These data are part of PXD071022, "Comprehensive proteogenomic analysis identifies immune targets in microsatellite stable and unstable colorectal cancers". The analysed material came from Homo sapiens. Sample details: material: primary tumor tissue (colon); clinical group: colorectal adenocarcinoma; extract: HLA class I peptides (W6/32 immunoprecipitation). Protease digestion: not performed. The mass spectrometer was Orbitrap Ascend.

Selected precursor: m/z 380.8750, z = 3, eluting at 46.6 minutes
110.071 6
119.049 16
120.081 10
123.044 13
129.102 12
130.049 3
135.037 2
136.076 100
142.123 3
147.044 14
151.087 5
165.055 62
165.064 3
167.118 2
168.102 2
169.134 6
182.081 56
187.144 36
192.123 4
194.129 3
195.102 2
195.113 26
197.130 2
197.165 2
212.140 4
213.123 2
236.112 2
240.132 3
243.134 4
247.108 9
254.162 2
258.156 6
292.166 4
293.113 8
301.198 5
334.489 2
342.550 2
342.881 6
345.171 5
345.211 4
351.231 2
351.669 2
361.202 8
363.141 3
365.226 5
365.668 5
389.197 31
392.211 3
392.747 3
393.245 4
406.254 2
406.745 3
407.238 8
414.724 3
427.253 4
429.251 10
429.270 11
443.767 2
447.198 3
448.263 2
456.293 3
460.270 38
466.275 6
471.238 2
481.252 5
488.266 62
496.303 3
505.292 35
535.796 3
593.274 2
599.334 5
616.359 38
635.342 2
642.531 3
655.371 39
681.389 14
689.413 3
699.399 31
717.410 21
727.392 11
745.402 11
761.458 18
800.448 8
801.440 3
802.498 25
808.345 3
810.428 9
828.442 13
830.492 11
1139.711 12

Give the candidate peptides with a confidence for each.
1. RTMVKTLEY (prob. 99%)

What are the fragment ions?
182.081 [y_1]; 258.156 [b_2]; 389.197 [b_3]; 195.102 [b_3(2+)]; 488.266 [b_4]; 616.359 [b_5]; 717.410 [b_6]; 830.492 [b_7]; 293.113 [y_2-H2O]; 635.342 [y_5-H2O]; 471.238 [b_4-NH3]; 599.334 [b_5-NH3]; 699.399 [b_6-H2O]; 406.745 [b_7-H2O(2+)]; 407.238 [b_7-NH3(2+)]; 361.202 [a_3]; 460.270 [a_4]; 689.413 [a_6]; 802.498 [a_7]; 136.076 [imm(Y)]

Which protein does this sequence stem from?
VPS35 endosomal protein-sorting factor-like (VPS35L, Q7Z3J2), residues 929 to 937.